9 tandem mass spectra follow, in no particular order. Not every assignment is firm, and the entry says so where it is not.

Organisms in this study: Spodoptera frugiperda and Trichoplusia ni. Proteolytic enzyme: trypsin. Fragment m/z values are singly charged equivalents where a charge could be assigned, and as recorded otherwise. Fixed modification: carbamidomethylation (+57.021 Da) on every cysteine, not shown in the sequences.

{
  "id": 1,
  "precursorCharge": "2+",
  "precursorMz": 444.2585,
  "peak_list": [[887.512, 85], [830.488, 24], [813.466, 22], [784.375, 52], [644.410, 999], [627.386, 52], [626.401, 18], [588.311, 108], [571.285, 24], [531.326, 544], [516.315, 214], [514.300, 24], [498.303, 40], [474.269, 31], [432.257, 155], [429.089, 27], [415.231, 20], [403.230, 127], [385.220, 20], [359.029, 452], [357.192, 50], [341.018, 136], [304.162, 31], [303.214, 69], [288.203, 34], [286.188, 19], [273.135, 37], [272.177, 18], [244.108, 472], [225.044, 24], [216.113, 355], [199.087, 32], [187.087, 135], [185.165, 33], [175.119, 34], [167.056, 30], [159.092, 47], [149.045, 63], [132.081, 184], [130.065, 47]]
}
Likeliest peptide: GWLVERK
Match probability: 95%
Modifications: none | Matched intensity: 62%
Explained peaks: 303.214 -> y(2); 432.257 -> y(3); 531.326 -> y(4); 644.410 -> y(5); 830.488 -> y(6); 244.108 -> b(2); 357.192 -> b(3); 286.188 -> y(2)-NH3; 415.231 -> y(3)-NH3; 514.300 -> y(4)-NH3; 626.401 -> y(5)-H2O; 627.386 -> y(5)-NH3; 813.466 -> y(6)-NH3; 216.113 -> a(2); 887.512 -> p; 385.220 -> internal VER; 498.303 -> internal LVER; 159.092 -> imm. W

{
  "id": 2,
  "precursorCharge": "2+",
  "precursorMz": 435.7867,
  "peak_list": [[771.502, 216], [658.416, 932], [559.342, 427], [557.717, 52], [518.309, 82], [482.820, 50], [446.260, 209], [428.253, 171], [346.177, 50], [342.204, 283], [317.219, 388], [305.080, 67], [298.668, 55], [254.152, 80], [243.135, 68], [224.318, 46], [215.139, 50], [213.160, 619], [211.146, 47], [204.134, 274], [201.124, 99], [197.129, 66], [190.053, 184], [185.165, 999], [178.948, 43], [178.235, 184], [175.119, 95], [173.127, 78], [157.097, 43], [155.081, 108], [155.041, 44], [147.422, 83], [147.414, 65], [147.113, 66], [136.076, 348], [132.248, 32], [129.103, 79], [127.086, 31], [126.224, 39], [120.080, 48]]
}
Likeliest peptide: VLVLELGK
Match probability: 99%
Modifications: none | Matched intensity: 69%
Explained peaks: 147.113 -> y(1); 204.134 -> y(2); 317.219 -> y(3); 446.260 -> y(4); 559.342 -> y(5); 658.416 -> y(6); 771.502 -> y(7); 213.160 -> b(2); 129.103 -> y(1)-H2O; 428.253 -> y(4)-H2O; 185.165 -> a(2); 215.139 -> internal LE-CO; 243.135 -> internal LE; 342.204 -> internal VLE

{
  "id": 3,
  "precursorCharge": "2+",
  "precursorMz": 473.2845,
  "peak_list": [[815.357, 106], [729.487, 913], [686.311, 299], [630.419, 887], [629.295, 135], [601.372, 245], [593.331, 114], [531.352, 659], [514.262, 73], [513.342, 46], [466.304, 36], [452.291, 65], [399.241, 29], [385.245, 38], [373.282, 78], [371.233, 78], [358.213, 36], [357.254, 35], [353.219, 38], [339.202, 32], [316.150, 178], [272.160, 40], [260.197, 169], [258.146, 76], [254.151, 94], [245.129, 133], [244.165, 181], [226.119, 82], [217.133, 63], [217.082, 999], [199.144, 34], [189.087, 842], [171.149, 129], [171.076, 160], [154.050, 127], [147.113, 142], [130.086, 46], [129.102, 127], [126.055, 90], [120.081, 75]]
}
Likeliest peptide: SEVVGTLLK
Match probability: 95%
Modifications: none | Matched intensity: 71%
Explained peaks: 147.113 -> y(1); 260.197 -> y(2); 373.282 -> y(3); 531.352 -> y(5); 630.419 -> y(6); 729.487 -> y(7); 217.082 -> b(2); 316.150 -> b(3); 129.102 -> y(1)-H2O; 130.086 -> y(1)-NH3; 513.342 -> y(5)-H2O; 189.087 -> a(2); 171.149 -> internal VV-CO; 199.144 -> internal VV; 254.151 -> internal GTL-H2O; 258.146 -> internal VGT; 272.160 -> internal GTL; 385.245 -> internal GTLL

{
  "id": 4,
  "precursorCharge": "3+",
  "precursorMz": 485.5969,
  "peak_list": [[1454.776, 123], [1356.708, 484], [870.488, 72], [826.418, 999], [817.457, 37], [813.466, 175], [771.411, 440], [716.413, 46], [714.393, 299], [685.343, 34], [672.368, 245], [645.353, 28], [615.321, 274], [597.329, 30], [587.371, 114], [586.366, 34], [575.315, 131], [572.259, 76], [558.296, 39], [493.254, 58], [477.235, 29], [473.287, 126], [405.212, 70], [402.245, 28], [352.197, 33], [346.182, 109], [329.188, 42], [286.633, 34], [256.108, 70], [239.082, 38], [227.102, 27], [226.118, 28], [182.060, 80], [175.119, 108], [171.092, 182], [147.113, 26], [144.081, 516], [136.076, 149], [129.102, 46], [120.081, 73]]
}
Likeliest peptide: not identified

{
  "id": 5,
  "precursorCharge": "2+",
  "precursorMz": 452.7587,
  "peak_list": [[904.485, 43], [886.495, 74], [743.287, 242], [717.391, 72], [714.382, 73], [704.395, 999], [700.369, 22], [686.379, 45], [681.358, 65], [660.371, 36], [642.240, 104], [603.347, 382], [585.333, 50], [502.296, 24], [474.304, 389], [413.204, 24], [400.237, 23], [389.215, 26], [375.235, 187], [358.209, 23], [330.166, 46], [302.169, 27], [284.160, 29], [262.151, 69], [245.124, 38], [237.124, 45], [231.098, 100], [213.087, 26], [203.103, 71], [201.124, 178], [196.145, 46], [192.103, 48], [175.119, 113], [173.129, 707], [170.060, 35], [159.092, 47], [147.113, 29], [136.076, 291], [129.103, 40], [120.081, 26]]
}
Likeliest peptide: SLTEVISR
Match probability: 95%
Modifications: none | Matched intensity: 72%
Explained peaks: 175.119 -> y(1); 262.151 -> y(2); 375.235 -> y(3); 474.304 -> y(4); 603.347 -> y(5); 704.395 -> y(6); 201.124 -> b(2); 302.169 -> b(3); 245.124 -> y(2)-NH3; 358.209 -> y(3)-NH3; 585.333 -> y(5)-H2O; 686.379 -> y(6)-H2O; 400.237 -> y(7)-H2O++; 284.160 -> b(3)-H2O; 413.204 -> b(4)-H2O; 173.129 -> a(2); 203.103 -> internal TE-CO; 213.087 -> internal TE-H2O; 231.098 -> internal TE; 330.166 -> internal TEV

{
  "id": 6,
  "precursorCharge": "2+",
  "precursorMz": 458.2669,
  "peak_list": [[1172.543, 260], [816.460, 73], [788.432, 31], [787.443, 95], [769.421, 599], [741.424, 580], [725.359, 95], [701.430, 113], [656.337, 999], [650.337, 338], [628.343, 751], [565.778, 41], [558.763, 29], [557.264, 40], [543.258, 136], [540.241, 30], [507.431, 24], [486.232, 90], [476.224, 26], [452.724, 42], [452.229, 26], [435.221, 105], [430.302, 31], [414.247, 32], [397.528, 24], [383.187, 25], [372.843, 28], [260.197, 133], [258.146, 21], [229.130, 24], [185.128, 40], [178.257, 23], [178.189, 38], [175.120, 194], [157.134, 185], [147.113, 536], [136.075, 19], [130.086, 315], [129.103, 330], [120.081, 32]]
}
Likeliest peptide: VDRDGLLK
Match probability: 90%
Modifications: none | Matched intensity: 72%
Explained peaks: 147.113 -> y(1); 260.197 -> y(2); 430.302 -> y(4); 701.430 -> y(6); 816.460 -> y(7); 486.232 -> b(4); 543.258 -> b(5); 656.337 -> b(6); 769.421 -> b(7); 129.103 -> y(1)-H2O; 130.086 -> y(1)-NH3; 628.343 -> a(6); 741.424 -> a(7)

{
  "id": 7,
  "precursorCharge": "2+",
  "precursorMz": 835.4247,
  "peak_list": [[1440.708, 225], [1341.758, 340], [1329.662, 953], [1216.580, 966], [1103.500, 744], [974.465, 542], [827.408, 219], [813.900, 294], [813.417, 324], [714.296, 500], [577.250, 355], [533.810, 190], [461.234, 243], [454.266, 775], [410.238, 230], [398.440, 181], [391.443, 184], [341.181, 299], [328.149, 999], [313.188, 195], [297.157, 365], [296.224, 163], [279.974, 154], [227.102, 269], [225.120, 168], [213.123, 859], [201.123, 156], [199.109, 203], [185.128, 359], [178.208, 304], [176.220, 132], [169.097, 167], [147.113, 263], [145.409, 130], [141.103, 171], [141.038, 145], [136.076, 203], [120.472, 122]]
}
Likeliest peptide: (pyro)-QTKLISGSYTSIM(ox)NK
Match probability: 50%
Explained peaks: 147.113 -> y(1); 1103.500 -> y(10); 1216.580 -> y(11); 1329.662 -> y(12); 341.181 -> b(3); 454.266 -> b(4); 313.188 -> a(3); 136.076 -> imm. Y

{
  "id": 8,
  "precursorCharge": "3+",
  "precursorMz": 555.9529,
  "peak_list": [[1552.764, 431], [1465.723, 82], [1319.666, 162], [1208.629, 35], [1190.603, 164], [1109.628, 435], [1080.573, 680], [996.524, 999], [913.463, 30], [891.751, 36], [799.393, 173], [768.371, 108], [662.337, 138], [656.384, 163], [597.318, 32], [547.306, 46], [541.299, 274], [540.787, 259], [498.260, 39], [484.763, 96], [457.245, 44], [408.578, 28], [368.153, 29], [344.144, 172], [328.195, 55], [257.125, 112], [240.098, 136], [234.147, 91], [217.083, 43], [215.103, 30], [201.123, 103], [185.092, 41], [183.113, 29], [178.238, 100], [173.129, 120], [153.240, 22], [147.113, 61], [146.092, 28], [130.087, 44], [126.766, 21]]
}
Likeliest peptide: DVEKASRAFDALESK
Match probability: 90%
Modifications: none | Matched intensity: 13%
Explained peaks: 147.113 -> y(1); 234.147 -> y(2); 547.306 -> y(5); 662.337 -> y(6); 215.103 -> b(2); 344.144 -> b(3); 1190.603 -> b(11); 130.087 -> y(1)-NH3

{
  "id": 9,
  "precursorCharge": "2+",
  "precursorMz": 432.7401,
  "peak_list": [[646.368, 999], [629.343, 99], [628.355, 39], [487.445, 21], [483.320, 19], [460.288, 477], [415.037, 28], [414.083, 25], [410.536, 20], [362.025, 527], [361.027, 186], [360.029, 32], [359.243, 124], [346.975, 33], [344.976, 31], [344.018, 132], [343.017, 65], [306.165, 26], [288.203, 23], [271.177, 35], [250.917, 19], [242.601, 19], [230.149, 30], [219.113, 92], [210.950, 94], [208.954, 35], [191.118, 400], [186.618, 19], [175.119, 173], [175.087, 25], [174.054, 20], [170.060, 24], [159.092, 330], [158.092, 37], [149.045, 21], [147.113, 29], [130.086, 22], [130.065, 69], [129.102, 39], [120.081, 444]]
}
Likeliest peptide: AFWTALR
Match probability: 85%
Modifications: none | Matched intensity: 67%
Explained peaks: 175.119 -> y(1); 288.203 -> y(2); 359.243 -> y(3); 460.288 -> y(4); 646.368 -> y(5); 219.113 -> b(2); 158.092 -> y(1)-NH3; 271.177 -> y(2)-NH3; 628.355 -> y(5)-H2O; 629.343 -> y(5)-NH3; 191.118 -> a(2); 120.081 -> imm. F; 159.092 -> imm. W